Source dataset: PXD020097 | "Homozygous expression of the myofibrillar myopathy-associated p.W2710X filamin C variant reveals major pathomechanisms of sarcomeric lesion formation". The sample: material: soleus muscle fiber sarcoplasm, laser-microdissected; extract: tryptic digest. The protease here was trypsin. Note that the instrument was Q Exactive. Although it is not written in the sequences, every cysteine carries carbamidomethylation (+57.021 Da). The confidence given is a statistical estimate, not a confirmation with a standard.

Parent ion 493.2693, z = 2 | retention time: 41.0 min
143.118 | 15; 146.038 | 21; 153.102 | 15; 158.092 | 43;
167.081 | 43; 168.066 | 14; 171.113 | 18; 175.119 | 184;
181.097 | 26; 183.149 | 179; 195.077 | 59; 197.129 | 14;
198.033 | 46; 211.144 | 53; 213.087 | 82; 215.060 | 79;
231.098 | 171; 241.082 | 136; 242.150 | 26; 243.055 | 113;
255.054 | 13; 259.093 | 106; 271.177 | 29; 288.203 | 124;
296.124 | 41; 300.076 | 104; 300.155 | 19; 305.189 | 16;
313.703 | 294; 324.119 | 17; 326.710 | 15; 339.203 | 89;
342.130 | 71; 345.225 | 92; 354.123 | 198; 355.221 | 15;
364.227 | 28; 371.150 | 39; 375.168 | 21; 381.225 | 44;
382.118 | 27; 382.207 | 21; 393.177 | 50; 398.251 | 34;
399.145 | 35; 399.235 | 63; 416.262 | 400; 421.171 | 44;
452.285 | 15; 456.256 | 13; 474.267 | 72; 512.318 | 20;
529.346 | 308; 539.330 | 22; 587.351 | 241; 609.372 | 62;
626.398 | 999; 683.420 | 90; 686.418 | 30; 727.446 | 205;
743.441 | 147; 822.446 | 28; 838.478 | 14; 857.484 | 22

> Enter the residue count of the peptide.
8 residues in total.

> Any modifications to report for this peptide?
None to report.

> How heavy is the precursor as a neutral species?
Using (m/z − 1.00728) × 2, the mass is 984.524 Da.

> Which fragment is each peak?
y1 (175.119) | y2 (288.203) | y3 (416.262) | y4 (529.346) | y5 (626.398) | y5^2+ (313.703) | y6 (727.446) | y6^2+ (364.227) | b2 (259.093) | y1-NH3 (158.092) | y2-NH3 (271.177) | y3-H2O (398.251) | y3-NH3 (399.235) | y4-NH3 (512.318) | y5-NH3 (609.372) | y5-NH3^2+ (305.189) | y6-H2O^2+ (355.221) | y7-H2O (838.478) | b2-H2O (241.082) | b3-H2O (342.130) | a2 (231.098) | int PI-CO (183.149) | int PI (211.144) | int IQ (242.150) | int PIQ (339.203) | int PIQL (452.285)

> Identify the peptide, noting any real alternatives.
1. EETPIQLR 99%

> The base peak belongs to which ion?
m/z 626.398 is identified as y5, representing the last 5 residues (PIQLR), charge 1+.

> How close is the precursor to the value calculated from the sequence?
Against the calculated m/z of 493.2693, the error is 0.0 ppm.

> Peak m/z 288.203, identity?
The peak at m/z 288.203 belongs to y2, i.e. the last 2 residues (LR), charge 1+.